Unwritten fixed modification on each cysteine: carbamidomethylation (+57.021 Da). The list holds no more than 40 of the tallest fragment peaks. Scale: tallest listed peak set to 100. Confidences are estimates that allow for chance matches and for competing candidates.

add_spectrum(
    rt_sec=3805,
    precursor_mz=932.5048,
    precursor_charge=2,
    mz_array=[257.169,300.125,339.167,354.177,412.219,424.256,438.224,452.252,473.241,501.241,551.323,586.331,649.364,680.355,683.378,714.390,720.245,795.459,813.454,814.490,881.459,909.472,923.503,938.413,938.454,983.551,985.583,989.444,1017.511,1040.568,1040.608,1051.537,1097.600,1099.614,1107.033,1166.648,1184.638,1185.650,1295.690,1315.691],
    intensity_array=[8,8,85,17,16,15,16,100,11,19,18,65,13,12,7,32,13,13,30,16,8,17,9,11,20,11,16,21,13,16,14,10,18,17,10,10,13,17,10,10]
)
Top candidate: QPSQVGAGVGVAVAGTPRGR
Probability correct: 90%
Mods: none
Share of listed intensity explained: 24%
Protein match: Uncharacterized protein (CHLRE_06g278237v5, A0A2K3DP91)
Residues: 1128-1147
Peak labels: {"y5": 586.33, "y7 +AG": 714.39, "y8 +V": 813.45, "y10 +VA": 983.55, "y11 +G": 1040.57, "b12": 1051.54, "y8-H2O": 795.46, "parent-H2O++": 923.50}

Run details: Organism of origin: Chlamydomonas reinhardtii. Recorded for this sample: material: purified mitochondria; extract: immunoprecipitation eluate. The proteins had been digested by trypsin. MS/MS acquired on Q Exactive.